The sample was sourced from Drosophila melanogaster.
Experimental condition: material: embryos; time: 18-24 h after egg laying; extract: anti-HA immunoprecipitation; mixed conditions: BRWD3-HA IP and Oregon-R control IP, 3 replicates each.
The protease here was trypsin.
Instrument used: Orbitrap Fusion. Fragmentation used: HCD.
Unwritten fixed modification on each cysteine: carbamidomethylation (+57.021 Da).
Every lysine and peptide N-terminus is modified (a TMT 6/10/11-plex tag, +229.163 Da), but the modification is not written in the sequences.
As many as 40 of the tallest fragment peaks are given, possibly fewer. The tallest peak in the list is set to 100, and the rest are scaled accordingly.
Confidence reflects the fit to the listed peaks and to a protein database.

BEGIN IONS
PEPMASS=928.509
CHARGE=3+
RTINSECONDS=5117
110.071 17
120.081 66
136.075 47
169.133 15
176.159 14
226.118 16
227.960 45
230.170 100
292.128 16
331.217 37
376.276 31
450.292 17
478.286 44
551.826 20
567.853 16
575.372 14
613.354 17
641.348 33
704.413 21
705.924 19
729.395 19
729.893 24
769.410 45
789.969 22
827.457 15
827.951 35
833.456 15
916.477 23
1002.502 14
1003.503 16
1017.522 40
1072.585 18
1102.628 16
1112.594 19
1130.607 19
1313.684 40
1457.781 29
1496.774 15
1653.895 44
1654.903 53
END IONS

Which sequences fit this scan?
1) TFYQFTLPVPEELREEAQK [high]

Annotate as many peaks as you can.
y1 +K at 376.276, y3 +AQ at 575.372, y4 +E at 704.413, y5 +E at 833.456, y7 +LR at 1102.628, y7^2 at 551.826, y10 +PEE at 1457.781, y10^2 at 729.395, y12 +PV at 1653.895, y12^2 at 827.457, b1 +T at 331.217, b2 +F at 478.286, b3 +Y at 641.348, b4 +Q at 769.410, b5 +F at 916.477, b6 +T at 1017.522, b7 +L at 1130.607, b7-18 at 1112.594, a2 at 450.292, a3 at 613.354, int YQ at 292.128, imm F at 120.081, imm Y at 136.075, tag ion at 230.170, y10^2 iso1 at 729.893, y12 iso1 at 1654.903

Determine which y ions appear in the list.
y1, y3, y4, y5, y7, y10 and y12.

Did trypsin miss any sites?
1 (after R14).

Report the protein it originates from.
Fragile X messenger ribonucleoprotein 1 homolog (Fmr1, Q9NFU0), residues 127 to 145; the same sequence is also encoded elsewhere (other genes: 3).